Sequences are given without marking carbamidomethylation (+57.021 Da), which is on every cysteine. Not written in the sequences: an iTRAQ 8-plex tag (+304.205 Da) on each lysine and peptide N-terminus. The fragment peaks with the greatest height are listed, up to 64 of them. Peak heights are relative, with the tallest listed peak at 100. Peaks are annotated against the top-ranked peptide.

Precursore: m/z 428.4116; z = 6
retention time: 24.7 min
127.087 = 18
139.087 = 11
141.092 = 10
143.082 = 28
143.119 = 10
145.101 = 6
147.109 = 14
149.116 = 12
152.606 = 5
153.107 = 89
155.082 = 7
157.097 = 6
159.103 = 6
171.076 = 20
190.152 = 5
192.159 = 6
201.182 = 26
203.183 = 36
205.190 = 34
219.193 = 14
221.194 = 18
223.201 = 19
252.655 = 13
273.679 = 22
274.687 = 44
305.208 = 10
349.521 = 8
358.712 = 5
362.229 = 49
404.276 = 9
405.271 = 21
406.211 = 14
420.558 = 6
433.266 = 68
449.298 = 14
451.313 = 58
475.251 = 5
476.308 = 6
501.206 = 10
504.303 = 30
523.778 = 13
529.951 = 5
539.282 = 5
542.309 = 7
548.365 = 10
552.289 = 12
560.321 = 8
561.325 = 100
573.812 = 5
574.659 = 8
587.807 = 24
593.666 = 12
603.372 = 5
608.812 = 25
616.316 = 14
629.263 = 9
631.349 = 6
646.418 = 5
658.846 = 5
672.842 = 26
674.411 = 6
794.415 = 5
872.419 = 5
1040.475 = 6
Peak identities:
274.687: y2²⁺
305.208: cleaved tag
362.229: b1
405.271: a2
433.266: b2
451.313: y1
476.308: a3
504.303: b3
548.365: y2
561.325: b4
574.659: y11³⁺
593.666: y12³⁺
603.372: GP[Oxidation]K internal
631.349: y13³⁺
646.418: a5
674.411: b5
Interpretation: GAAGLP[Oxidation]GP[Oxidation]KGDRGDAGPK
Reliability: 0.55
Alternatives: -
Measured neutral mass: 2564.426 Da

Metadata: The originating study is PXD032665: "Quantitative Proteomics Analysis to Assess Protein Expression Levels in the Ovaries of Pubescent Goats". The sample originates from Capra hircus. The digesting enzyme was trypsin. Spectrometer: Q Exactive HF.